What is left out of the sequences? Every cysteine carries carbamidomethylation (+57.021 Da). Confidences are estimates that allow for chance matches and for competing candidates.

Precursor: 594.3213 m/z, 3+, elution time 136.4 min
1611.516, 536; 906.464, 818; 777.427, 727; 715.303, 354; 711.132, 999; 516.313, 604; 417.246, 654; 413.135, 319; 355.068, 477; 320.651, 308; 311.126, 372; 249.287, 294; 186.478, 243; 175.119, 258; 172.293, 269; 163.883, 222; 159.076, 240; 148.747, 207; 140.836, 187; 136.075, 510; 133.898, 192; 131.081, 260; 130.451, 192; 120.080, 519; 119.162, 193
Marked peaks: y1 = 175.119, y3 = 417.246, y4 = 516.313, y6 = 777.427, y7 = 906.464, b2 = 159.076, a2 = 131.081, F immonium = 120.080, Y immonium = 136.075
Best candidate: SAYLVDLLENFVLER
Match confidence: 90%
Modifications: none
Elemental formula: C82H129N19O25
Calculated mass: 1779.9407 Da
Matched intensity: 46%
Backbone bonds with an ion: 6 of 14
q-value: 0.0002
Source protein: ATP-dependent helicase/deoxyribonuclease subunit B (addB, Q99VC4)
Taxon: Staphylococcus aureus
Measured neutral mass: 1779.942 Da
Residues whose order the peaks leave open: S1-A2, Y3-L8, N10-F11, L13-E14

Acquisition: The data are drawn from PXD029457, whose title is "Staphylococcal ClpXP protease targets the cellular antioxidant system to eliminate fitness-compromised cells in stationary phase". The analysed material came from Staphylococcus aureus. Proteins were proteolysed with trypsin. Instrument: Orbitrap Fusion Lumos.